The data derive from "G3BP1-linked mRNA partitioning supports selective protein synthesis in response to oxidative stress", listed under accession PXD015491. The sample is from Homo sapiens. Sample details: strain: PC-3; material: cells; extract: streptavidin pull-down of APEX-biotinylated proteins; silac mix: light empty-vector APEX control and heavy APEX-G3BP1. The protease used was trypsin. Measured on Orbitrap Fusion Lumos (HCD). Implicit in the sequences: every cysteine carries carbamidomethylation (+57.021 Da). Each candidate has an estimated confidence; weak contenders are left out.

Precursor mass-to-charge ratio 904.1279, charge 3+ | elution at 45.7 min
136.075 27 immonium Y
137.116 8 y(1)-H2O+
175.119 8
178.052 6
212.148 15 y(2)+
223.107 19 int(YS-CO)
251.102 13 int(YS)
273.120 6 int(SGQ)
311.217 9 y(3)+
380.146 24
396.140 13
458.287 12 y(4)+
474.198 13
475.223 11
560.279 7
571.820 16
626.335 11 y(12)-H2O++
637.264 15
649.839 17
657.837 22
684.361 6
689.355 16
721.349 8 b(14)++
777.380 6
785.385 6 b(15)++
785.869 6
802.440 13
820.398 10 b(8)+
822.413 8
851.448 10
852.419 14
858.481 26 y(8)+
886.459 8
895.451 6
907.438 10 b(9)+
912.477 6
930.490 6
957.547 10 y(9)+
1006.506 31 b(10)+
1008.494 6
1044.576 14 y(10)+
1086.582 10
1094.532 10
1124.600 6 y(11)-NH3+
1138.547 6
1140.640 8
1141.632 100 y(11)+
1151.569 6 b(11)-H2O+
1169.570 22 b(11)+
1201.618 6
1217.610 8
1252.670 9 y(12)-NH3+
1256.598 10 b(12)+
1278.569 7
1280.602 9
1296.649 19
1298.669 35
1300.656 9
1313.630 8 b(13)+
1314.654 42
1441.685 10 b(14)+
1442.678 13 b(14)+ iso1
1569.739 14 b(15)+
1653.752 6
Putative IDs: {"K[Label:13C(6)15N(2)]YGGPPPDSVYSGQQPSVGTEIFVGK[Label:13C(6)15N(2)]": "99%"}
Formula: C110[13C]12H184N26[15N]4O39 | Calculated mass: 2709.3621 Da | Precursor error: -0.1 ppm | Share of listed intensity explained: 50% | Bond coverage: 14 of 25 | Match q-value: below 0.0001 | From protein: Heterogeneous nuclear ribonucleoprotein Q (SYNCRIP, O60506) | Location: 143-168 | Species: Homo sapiens | Measured neutral mass: 2709.362 Da